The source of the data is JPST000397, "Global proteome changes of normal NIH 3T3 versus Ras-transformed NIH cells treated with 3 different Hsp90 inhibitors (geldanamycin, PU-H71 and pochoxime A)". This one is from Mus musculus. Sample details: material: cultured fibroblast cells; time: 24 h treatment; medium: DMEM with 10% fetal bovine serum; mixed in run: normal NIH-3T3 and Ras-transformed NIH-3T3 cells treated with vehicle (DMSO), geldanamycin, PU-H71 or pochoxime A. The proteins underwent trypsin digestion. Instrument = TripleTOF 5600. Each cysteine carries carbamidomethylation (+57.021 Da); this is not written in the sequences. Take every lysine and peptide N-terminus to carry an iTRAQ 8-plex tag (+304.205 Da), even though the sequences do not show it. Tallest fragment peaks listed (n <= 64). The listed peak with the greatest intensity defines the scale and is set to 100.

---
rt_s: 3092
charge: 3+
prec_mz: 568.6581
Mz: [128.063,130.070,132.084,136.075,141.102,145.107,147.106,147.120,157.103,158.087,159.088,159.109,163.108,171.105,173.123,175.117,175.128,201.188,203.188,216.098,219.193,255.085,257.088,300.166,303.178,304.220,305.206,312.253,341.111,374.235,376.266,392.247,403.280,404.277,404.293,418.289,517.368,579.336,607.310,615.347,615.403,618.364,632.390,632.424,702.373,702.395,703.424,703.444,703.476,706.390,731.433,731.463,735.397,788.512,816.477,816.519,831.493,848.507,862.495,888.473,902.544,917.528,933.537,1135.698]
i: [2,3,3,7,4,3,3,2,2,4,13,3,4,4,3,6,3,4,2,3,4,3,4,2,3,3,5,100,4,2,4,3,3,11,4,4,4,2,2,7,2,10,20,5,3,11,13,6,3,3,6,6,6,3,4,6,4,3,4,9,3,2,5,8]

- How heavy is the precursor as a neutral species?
  1702.952 Da. Working: subtract the proton mass 1.00728 from the m/z, then multiply by 3.

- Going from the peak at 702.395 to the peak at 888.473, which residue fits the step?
  The observed gap, 186.078, agrees with the residue mass of tryptophan (W), 186.079.

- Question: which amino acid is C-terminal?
  R = arginine.

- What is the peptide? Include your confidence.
  VLDAIWSGAALGAR, 0.99

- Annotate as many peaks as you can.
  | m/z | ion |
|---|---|
| 175.117 | y1 |
| 303.178 | y3 |
| 615.347 | y7 |
| 702.395 | y8 |
| 888.473 | y9 |
| 404.277 | b1 |
| 517.368 | b2 |
| 632.390 | b3 |
| 703.424 | b4 |
| 816.519 | b5 |
| 788.512 | a5 |
| 216.098 | SGA internal |

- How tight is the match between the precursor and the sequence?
  The theoretical m/z is 568.6630, which gives an error of -8.7 ppm.

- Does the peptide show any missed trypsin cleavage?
  Zero missed sites.

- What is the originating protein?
  Nucleolar protein 9 (Nop9, Q8BMC4), residues 564 to 577.

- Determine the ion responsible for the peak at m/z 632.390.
  The signal at m/z 632.390 corresponds to b3, namely the first 3 residues (VLD), charge 1+.